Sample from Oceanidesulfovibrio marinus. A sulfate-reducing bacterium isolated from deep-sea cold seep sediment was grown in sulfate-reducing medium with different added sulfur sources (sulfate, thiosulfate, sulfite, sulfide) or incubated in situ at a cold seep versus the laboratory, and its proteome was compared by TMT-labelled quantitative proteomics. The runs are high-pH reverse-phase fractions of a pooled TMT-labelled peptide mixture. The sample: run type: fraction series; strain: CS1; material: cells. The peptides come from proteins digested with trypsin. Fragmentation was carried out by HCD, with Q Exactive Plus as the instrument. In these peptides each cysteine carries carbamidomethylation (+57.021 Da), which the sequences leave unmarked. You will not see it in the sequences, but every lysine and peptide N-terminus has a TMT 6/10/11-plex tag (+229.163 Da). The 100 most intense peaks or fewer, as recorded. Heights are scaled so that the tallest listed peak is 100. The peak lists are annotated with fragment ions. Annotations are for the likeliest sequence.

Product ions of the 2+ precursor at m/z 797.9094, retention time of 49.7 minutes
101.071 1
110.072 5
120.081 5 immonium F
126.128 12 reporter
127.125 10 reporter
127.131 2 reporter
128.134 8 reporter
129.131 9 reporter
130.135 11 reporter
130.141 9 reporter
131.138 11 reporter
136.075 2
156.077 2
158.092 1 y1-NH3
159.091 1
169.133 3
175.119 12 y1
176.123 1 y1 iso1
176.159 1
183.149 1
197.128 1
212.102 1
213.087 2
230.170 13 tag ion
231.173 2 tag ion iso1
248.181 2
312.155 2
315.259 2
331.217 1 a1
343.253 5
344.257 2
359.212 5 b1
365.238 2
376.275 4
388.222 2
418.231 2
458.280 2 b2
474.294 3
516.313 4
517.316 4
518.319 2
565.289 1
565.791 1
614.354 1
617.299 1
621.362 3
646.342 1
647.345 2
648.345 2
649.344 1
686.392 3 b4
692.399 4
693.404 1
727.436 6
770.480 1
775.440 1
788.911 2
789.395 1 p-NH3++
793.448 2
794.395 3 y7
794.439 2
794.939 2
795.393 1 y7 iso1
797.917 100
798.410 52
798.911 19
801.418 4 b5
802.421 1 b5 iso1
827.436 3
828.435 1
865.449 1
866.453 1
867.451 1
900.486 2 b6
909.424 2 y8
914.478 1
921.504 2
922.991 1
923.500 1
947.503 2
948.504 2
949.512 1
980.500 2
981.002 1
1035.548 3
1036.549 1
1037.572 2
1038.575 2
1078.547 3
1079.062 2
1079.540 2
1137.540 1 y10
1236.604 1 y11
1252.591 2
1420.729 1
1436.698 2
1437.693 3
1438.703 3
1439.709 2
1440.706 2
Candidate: EVLDDVFNMAGR
Match confidence: 0.99
Formula: C66[13C]4H112N17[15N]O22S | Calculated monoisotopic mass: 1593.8024 Da | Precursor error: +1.2 ppm | Backbone bonds with an ion: 6 of 11 | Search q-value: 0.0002